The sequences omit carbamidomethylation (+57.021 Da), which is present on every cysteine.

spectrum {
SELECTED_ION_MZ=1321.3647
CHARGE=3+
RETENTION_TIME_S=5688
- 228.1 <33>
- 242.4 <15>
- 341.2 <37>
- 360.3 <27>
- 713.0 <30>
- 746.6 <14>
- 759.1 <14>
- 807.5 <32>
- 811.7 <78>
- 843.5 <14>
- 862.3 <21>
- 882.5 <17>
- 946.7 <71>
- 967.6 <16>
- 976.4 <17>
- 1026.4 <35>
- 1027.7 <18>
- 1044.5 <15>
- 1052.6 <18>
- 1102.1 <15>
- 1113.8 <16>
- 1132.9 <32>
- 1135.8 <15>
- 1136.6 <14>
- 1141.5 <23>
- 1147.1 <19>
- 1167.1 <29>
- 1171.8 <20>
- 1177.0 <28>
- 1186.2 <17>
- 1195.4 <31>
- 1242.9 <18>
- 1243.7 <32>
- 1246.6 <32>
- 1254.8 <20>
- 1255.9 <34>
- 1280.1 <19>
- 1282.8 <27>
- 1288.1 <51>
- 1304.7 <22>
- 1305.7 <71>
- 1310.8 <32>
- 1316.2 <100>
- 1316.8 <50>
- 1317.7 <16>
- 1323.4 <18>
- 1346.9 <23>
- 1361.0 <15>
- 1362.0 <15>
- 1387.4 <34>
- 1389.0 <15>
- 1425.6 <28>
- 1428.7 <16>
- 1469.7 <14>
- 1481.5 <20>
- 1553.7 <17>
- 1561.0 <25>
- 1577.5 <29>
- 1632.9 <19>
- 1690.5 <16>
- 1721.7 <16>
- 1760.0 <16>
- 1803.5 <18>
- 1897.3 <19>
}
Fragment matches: 242.4: b3, 341.2: b4, 360.3: y3, 811.7: y8 or b8, 882.5: y9, 1026.4: y11, 1027.7: b29+++, 1052.6: b19-H2O++, 1113.8: y12, 1242.9: y13, 1254.8: b23++, 1304.7: b24++, 1316.8: a12, 1361.0: b25++, 1425.6: b26++, 1632.9: y31++
Putative peptide: AVAVVEELYKELGYRDNATTTALVLESGSAPPASVVNK
How sure: high
Other contenders: n/a
Modifications: none
Formula: C175H285N45O59
Calculated monoisotopic mass: 3961.0684 Da
Precursor error: +1.0 ppm
Explained intensity: 26%
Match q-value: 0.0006
Protein: Methenyltetrahydromethanopterin cyclohydrolase (mch, A0A1P8QVI0)
Neutral mass: 3961.072 Da

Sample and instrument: The sample derives from Methylorubrum extorquens PA1. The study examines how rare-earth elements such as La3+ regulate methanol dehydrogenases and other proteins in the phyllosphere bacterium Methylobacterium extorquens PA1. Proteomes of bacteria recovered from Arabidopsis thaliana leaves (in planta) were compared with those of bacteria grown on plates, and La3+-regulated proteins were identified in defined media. Conditions of this sample: strain: PA1; material: bacterial cells. Digested with trypsin. The fragmentation method was HCD, and the measurements were made on Orbitrap Fusion. Fragment m/z values are accurate only to about 0.5.